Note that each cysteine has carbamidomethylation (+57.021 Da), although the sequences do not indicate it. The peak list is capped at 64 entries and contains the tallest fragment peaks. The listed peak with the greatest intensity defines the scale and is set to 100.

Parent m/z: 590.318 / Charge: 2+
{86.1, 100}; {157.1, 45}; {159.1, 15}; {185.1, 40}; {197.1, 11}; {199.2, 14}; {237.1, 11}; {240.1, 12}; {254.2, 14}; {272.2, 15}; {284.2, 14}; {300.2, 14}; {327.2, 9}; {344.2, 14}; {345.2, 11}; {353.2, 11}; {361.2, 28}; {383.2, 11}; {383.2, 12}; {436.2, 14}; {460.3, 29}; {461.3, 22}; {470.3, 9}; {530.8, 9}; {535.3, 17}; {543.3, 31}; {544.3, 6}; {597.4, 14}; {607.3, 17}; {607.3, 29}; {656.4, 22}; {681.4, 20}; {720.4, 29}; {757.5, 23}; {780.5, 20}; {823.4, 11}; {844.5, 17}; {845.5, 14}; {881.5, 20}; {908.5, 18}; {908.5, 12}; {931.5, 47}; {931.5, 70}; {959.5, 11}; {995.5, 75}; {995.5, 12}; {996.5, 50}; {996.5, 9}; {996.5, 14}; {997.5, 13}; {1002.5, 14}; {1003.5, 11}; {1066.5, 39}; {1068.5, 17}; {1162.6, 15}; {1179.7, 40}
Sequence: IASSTLM[Oxidation]VWR
How sure: very strong, 99%
Monoisotopic mass: 1178.6118 Da | Matched intensity: 31% | Backbone bonds with an ion: 5 of 9 | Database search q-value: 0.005 | Measured neutral mass: 1178.621 Da | Stretches of unproven order: S4-L6, M7-V8, W9-R10
Peak identities: 995.5 [y8], 157.1 [a2], 185.1 [b2], 1066.5 [y9], 460.3 [y3 or b5], 607.3 [y4], 720.4 [y5 or b7], 361.2 [y2], 908.5 [y7], 159.1 [W immonium], 272.2 [b3], 254.2 [b3-H2O], 344.2 [y2-NH3]

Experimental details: Taxonomy: Schistosoma haematobium. Experimental condition: run type: fraction series; strain: Egyptian strain; extract: OFFGEL fraction, trypsin digest; fraction: 24. The proteins underwent trypsin digestion. Tandem mass spectra were obtained on TripleTOF 5600. Low-resolution MS/MS; allow 0.5 m/z on fragment masses.